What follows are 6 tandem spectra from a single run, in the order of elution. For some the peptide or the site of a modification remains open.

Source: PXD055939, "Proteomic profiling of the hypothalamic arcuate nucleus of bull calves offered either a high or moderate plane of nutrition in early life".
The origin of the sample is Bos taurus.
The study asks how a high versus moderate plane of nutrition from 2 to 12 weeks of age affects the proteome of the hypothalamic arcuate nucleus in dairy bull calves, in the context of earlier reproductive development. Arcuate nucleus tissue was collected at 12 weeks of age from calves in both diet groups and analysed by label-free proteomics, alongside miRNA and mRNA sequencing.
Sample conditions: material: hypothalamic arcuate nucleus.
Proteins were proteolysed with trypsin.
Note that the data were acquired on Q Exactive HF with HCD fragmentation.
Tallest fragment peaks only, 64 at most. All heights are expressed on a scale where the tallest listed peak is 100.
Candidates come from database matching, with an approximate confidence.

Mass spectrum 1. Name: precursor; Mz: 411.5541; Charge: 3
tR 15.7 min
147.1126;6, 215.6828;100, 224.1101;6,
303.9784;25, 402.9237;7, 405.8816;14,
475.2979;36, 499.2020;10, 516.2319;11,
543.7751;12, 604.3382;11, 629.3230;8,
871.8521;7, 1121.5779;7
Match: KEEELETARK (fairly confident)
Matched intensity: 42%
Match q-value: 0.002
Protein match: Glycerol-3-phosphate dehydrogenase, mitochondrial (GPD2, A6QLU1)
Measured neutral mass: 1231.640 Da
Order taken from the database: K1-E4, T7-R9
Peak labels: 147.1126: y1 | 475.2979: y4 | 604.3382: y5 | 516.2319: b4 | 629.3230: b5 | 543.7751: b9++ | 499.2020: b4-NH3 | 405.8816: parent-NH3+++

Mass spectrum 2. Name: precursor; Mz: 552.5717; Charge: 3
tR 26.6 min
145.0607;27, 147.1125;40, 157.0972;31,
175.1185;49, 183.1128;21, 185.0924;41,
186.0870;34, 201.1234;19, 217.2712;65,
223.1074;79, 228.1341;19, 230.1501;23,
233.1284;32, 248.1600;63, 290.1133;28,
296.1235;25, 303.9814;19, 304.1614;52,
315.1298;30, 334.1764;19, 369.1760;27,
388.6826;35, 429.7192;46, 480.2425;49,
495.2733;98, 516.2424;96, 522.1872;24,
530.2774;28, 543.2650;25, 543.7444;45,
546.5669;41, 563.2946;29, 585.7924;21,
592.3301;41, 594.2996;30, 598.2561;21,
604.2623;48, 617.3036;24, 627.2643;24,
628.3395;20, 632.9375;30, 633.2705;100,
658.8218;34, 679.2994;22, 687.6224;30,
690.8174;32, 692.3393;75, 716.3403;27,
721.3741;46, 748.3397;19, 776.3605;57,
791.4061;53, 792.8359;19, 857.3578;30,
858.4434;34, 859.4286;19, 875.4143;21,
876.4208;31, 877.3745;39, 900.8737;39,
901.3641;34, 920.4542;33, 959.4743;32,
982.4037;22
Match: C(cam)DM(ox)EDERVISTER (fairly confident)
Matched intensity: 16%
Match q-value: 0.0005
Protein match: Ras-related protein Rab-3C (RAB3C, P10949)
Measured neutral mass: 1654.693 Da
Order taken from the database: E4-D5, E6-T11
Peak labels: 175.1185: y1 | 304.1614: y2 | 495.2733: y8++ | 617.3036: y10++ | 690.8174: y11++ | 748.3397: y12++ | 658.8218: y11-CH4SO++ | 716.3403: y12-CH4SO++ | 546.5669: parent-H2O+++

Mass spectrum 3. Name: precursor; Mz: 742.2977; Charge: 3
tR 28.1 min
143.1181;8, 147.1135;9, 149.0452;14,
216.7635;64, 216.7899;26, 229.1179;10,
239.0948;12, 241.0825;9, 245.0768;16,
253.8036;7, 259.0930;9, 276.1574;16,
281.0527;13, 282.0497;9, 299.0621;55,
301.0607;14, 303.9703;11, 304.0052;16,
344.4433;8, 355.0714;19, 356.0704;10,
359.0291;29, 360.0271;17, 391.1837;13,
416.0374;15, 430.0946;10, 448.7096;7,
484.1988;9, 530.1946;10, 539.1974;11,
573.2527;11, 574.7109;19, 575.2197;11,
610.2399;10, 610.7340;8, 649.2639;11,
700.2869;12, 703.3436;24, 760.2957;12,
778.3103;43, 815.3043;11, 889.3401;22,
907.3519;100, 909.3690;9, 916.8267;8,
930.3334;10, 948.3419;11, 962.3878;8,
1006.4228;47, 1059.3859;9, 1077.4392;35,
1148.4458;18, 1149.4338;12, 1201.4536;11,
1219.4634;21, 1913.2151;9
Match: EDKEESDDEAAVEEEEDEK (confident)
Matched intensity: 47%
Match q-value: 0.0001
Protein match: Endoplasmin (HSP90B1, Q95M18)
Measured neutral mass: 2223.871 Da
Order taken from the database: E1-D2, K3-D8
Peak labels: 147.1135: y1 | 276.1574: y2 | 391.1837: y3 | 649.2639: y5 | 778.3103: y6 | 907.3519: y7 | 1006.4228: y8 | 245.0768: b2 | 948.3419: b8 | 539.1974: b9++ | 574.7109: b10++ | 1219.4634: b11 | 610.2399: b11++ | 760.2957: y6-H2O | 889.3401: y7-H2O | 484.1988: b4-H2O | 700.2869: b6-H2O | 815.3043: b7-H2O | 930.3334: b8-H2O | 1059.3859: b9-H2O | 530.1946: b9-H2O++ | 1201.4536: b11-H2O | 229.1179: internal VE | 241.0825: internal EE-H2O | 259.0930: internal EE

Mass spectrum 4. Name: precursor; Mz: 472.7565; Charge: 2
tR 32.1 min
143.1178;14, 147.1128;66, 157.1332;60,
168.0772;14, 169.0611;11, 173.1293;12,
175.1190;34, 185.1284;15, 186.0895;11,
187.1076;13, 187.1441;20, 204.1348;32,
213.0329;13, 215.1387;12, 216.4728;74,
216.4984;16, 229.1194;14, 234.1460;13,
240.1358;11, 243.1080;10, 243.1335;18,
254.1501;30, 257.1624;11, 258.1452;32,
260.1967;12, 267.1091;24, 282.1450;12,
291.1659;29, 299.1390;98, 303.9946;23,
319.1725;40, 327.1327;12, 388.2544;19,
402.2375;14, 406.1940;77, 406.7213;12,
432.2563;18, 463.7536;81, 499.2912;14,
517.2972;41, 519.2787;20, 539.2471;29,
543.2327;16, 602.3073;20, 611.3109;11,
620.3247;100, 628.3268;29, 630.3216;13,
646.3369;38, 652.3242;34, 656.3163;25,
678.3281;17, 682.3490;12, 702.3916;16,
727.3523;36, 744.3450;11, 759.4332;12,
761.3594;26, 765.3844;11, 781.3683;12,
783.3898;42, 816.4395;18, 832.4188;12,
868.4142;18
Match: QGLEELQK (confident)
Matched intensity: 29%
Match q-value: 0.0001
Protein match: Anthrax toxin receptor (ANTXR1, A0A3Q1MVZ0)
Measured neutral mass: 943.498 Da
Order taken from the database: L6-Q7
Peak labels: 147.1128: y1 | 388.2544: y3 | 517.2972: y4 | 646.3369: y5 | 759.4332: y6 | 816.4395: y7 | 186.0895: b2 | 257.1624: y2-H2O | 258.1452: y2-NH3 | 499.2912: y4-H2O | 628.3268: y5-H2O | 168.0772: b2-H2O | 169.0611: b2-NH3 | 282.1450: b3-NH3 | 539.2471: b5-H2O | 652.3242: b6-H2O | 781.3683: b7-NH3 | 463.7536: parent-H2O++

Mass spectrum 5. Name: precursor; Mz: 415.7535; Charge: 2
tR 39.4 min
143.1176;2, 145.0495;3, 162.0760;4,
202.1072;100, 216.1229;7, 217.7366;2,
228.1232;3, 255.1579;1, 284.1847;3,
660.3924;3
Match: AVAEILSK (tentative)
Measured neutral mass: 829.492 Da
Peak labels: 660.3924: y6 | 143.1176: a2

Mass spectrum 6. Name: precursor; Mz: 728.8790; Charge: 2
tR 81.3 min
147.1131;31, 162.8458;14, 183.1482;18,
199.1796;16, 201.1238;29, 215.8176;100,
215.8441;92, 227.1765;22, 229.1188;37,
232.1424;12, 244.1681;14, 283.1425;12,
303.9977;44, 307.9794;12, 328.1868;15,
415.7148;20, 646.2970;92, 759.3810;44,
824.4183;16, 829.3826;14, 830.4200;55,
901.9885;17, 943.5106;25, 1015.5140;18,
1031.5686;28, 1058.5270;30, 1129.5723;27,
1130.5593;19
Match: EVVADLALPMADGR (confident)
Matched intensity: 44%
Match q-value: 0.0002
Protein match: Prostacyclin synthase (PTGIS, Q29626)
Measured neutral mass: 1455.743 Da
Order taken from the database: E1-V2, P9-D12, G13-R14
Peak labels: 232.1424: y2 | 646.2970: y6 | 759.3810: y7 | 830.4200: y8 | 415.7148: y8++ | 943.5106: y9 | 1058.5270: y10 | 1129.5723: y11 | 229.1188: b2 | 328.1868: b3 | 201.1238: a2